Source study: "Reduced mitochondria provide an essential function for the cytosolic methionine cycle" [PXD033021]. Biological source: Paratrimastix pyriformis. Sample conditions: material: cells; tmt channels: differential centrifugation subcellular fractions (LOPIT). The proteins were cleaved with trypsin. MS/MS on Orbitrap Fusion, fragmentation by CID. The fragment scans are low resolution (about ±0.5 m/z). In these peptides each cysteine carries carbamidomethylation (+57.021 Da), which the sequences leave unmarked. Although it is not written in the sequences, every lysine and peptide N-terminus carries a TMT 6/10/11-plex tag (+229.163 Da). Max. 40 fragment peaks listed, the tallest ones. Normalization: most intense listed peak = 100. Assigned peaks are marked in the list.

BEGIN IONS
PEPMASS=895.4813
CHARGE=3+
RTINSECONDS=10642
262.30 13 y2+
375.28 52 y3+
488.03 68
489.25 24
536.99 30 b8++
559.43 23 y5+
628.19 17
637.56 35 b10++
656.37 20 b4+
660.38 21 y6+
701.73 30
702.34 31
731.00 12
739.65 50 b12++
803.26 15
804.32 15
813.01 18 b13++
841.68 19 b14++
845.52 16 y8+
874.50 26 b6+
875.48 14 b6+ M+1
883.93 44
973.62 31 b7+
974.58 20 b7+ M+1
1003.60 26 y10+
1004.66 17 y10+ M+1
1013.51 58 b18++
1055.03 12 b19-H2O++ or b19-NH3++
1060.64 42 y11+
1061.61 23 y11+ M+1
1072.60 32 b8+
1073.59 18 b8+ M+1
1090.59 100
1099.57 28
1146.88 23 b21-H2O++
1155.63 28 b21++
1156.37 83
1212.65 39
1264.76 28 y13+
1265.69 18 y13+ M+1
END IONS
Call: TDPLFAVVNSFGFGGTNATAILSR (99%)
Theoretical neutral mass: 2683.4173 Da; Precursor error: +1.8 ppm; Explained intensity: 59%; Species: Paratrimastix pyriformis; Precursor neutral mass: 2683.422 Da; Residues the ladder does not order: T1-L4, F5-A6, N9-S10, G15-T16, N17-A18, A20-I21, S23-R24